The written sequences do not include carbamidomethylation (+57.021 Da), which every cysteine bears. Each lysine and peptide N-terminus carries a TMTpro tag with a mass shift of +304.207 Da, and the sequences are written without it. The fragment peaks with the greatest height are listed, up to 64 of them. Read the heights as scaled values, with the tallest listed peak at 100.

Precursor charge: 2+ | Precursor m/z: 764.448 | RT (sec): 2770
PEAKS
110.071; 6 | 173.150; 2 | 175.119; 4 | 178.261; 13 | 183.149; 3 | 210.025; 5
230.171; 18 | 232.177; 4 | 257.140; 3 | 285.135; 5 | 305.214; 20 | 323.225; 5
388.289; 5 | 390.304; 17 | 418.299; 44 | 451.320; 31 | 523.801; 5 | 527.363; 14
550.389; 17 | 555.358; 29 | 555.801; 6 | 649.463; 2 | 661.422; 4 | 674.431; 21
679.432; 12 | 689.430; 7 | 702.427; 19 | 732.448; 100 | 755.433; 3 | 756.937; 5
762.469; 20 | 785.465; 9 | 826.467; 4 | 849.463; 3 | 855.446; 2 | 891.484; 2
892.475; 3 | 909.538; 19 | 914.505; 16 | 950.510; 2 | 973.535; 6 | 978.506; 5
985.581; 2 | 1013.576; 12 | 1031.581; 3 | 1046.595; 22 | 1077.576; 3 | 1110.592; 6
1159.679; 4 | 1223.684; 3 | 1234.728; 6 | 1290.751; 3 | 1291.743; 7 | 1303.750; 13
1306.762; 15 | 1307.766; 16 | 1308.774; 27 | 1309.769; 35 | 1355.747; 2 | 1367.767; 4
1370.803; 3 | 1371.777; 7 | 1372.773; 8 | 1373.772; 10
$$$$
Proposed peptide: LHFM[Oxidation]EVK (0.99)
Chemical formula: C58[13C]14H116N12[15N]4O17S
Monoisotopic mass: 1526.8776 Da
Cleavages seen: 6 of 6
Protein: Myosin-binding protein C, cardiac-type (Mybpc3, O70468)
Species: Mus musculus
Neutral mass: 1526.881 Da
What each peak is: 732.45 is parent-CH4SO++, 418.30 is b1, 451.32 is y1, 555.36 is b2, 1046.60 is y6-CH4SO, 674.43 is a3, 762.47 is y4-CH4SO, 305.21 is whole tag, 702.43 is b3, 909.54 is y5-CH4SO, 390.30 is a1, 550.39 is y2, 914.51 is b5-CH4SO, 527.36 is a2, 1013.58 is b6-CH4SO, 679.43 is y3, 785.47 is b4-CH4SO, 1110.59 is y6, 555.80 is y6++, 973.54 is y5, 110.07 is Imm-H, 978.51 is b5, 523.80 is y6-CH4SO++, 661.42 is y3-H2O, 826.47 is y4, 1077.58 is b6, 849.46 is b4, 950.51 is a5

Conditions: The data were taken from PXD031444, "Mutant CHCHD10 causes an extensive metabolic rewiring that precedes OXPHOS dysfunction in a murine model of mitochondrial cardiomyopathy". The sample originates from Mus musculus. Experimental condition: material: heart. Proteolysis was carried out with trypsin. Instrument = Orbitrap Fusion Lumos; fragmentation = HCD.